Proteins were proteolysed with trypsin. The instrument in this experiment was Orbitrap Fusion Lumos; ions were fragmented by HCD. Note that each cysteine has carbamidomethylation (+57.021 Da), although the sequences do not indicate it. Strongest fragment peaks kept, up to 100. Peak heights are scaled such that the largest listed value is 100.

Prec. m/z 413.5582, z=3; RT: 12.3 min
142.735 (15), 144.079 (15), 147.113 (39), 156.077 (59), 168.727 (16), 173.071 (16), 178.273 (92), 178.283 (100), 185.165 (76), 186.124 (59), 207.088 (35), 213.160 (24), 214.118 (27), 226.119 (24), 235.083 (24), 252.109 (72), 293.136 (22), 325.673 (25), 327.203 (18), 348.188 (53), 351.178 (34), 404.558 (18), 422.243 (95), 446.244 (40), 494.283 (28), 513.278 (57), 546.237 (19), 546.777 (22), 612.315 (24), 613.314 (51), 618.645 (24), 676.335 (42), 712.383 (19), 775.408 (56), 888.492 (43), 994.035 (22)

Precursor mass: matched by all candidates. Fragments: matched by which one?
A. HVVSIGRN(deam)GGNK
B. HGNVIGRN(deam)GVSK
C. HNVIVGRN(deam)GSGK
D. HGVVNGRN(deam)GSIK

HNVIVGRN(deam)GSGK, listed as C. b and y ions matched to peaks: 2 for A, 2 for B, 10 for C and 2 for D.

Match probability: 98%
Peak identities:
y1 147.11
y2-H2O 186.12
b2-NH3 235.08
b2 252.11
internal-NVI 327.20
y4 348.19
b3 351.18
b8^2+ 446.24
y10^2+ 494.28
b11^2+ 546.78
y7 676.34
y8 775.41
y9 888.49